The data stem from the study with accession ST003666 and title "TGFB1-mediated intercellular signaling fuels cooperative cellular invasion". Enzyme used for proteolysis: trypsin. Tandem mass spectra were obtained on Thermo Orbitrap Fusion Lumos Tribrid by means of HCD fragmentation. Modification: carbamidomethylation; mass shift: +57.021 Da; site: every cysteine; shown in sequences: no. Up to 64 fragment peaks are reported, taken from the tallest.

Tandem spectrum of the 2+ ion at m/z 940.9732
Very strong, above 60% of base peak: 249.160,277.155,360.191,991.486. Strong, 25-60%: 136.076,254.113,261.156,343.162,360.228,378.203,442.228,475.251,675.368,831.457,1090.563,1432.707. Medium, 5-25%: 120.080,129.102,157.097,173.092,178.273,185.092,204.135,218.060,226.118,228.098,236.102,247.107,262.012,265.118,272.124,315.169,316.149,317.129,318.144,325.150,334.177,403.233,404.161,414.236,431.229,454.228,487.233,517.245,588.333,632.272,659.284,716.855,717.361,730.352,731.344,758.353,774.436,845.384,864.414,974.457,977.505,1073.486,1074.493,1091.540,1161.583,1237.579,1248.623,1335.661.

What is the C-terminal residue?
Residue: lysine (K).

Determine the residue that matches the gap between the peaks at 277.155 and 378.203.
A gap of 101.048 fits threonine (T), residue mass 101.048.

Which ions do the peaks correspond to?
129.102  y(1)-H2O
136.076  imm(Y)
157.097  int. GV
173.092  int. TA
185.092  int. PS
204.135  y(2)
218.060  int. CG
247.107  int. YT-H2O
249.160  a(2)
254.113  int. PSS-H2O
261.156  y(3)
265.118  int. YT
272.124  int. PSS
277.155  b(2)
316.149  int. SLD
317.129  int. VCG
343.162  int. APSS
360.191  b(3)-H2O
360.228  y(4)
378.203  b(3)
404.161  int. CGVS
431.229  b(4)-H2O
442.228  int. PSSAV
475.251  y(5)
588.333  y(6)
675.368  y(7)
716.855  y(15) 2+
717.361  y(15) 2+ iso1
774.436  y(8)
831.457  y(9)
974.457  y(10)-NH3
991.486  y(10)
1090.563  y(11)
1161.583  y(12)
1248.623  y(13)
1335.661  y(14)
1432.707  y(15)

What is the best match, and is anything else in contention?
IYTAPSSAVCGVSLDVGGK (confidence 99%)

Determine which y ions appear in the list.
y2, y3, y4, y5, y6, y7, y8, y9, y10, y11, y12, y13, y14 and y15.

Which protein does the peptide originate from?
Metalloproteinase inhibitor 2 (TIMP2, P16035), residues 89 to 107.

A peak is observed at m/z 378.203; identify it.
The ion observed at m/z 378.203 is b(3). It represents the first 3 residues (IYT), charge 1+.

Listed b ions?
b2 and b3.